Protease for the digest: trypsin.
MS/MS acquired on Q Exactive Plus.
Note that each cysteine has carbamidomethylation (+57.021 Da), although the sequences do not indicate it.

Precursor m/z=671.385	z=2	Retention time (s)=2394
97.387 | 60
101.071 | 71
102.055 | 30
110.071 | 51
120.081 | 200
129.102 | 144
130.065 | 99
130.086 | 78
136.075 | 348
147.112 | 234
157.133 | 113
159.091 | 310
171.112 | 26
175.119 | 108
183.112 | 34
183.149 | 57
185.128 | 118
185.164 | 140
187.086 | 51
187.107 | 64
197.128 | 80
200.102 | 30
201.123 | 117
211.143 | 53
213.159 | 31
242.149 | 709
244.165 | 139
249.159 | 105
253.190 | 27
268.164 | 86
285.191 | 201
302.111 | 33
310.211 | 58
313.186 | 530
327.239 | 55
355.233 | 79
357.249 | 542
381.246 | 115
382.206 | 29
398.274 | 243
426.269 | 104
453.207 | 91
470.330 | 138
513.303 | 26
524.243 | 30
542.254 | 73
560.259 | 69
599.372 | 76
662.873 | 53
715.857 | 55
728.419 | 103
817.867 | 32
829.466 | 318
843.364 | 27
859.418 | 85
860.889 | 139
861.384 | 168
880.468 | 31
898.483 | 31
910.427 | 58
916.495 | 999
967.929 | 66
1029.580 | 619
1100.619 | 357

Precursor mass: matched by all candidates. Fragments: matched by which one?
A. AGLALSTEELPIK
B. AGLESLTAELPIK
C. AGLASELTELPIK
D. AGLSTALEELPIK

The answer is A, AGLALSTEELPIK. The matched b and y ions number 13 for A, 6 for B, 8 for C and 7 for D.

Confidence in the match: 99%
Fragment ions:
101.07 → a2
102.06 → imm. E
129.10 → y1-18
130.09 → y1-17
147.11 → y1
157.13 → internal LA-28
171.11 → internal GL
183.11 → internal LS-18
183.15 → internal LP-28
185.13 → internal LA
201.12 → internal LS
211.14 → internal LP
242.15 → b3
285.19 → a4
313.19 → b4
355.23 → internal GLAL
357.25 → y3
398.27 → a5
426.27 → b5
470.33 → y4
513.30 → b6
599.37 → y5
662.87 → precursor-17^2+
728.42 → y6
829.47 → y7
898.48 → y8-18
916.50 → y8
1029.58 → y9
1100.62 → y10